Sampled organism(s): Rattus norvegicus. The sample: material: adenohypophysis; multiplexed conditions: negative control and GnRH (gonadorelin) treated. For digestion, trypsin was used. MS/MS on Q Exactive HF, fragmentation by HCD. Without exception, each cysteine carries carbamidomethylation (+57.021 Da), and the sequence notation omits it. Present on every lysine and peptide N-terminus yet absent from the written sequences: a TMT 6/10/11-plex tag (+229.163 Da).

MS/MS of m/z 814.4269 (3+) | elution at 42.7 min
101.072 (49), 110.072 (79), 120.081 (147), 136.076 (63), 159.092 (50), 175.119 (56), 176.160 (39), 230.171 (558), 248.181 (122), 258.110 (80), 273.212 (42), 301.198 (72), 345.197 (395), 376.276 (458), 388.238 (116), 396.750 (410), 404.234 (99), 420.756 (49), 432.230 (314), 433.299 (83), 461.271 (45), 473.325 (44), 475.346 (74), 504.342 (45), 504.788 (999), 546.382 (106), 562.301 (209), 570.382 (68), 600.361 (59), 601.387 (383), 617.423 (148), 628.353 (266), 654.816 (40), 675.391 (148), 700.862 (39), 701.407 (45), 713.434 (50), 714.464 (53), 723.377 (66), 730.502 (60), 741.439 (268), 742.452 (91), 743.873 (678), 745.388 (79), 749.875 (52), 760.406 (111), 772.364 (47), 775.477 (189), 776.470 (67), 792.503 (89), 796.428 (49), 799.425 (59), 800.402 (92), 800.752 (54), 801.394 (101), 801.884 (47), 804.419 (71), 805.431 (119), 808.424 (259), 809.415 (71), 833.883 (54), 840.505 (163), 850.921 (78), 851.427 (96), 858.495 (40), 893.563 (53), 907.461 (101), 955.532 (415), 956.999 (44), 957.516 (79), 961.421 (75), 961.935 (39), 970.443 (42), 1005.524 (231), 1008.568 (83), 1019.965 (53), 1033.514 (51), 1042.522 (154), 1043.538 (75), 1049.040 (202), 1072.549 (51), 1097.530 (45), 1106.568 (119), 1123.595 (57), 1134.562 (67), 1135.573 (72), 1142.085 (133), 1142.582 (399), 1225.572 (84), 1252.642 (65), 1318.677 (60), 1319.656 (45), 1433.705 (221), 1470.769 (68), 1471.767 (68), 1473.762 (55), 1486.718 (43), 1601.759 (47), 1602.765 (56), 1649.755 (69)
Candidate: DSPVLVDSFEDSEPYRK (prob. 99%)
Source protein: Histidine-rich glycoprotein (Hrg, Q99PS8); Location: 138-154; Taxon: Rattus norvegicus; Precursor neutral mass: 2440.259 Da; Residues the ladder does not order: S8-F9, P14-R16
Fragment assignments: Imm-F (120.081) | Imm-Y (136.076) | intact tag (230.171) | b1 (345.197) | y1 (376.276) | y4-NH3++ (388.238) | y4++ (396.750) | a2 (404.234) | b2 (432.230) | y5++ (461.271) | y6++ (504.788) | y7++ (562.301) | b4 (628.353) | b5 (741.439) | y10++ (743.873) | y4-NH3 (775.477) | y4 (792.503) | y11++ (801.394) | precursor-H2O+++ (808.424) | b6 (840.505) | y12++ (850.921) | y12++ iso1 (851.427) | y13++ (907.461) | b7 (955.532) | y14++ (956.999) | y15++ (1005.524) | y6 (1008.568) | b16++ (1033.514) | y16++ (1049.040) | y7-NH3 (1106.568) | y7 (1123.595) | y8 (1252.642) | b10 (1318.677) | b11 (1433.705) | y11 (1601.759) | y11 iso1 (1602.765) | b13 (1649.755)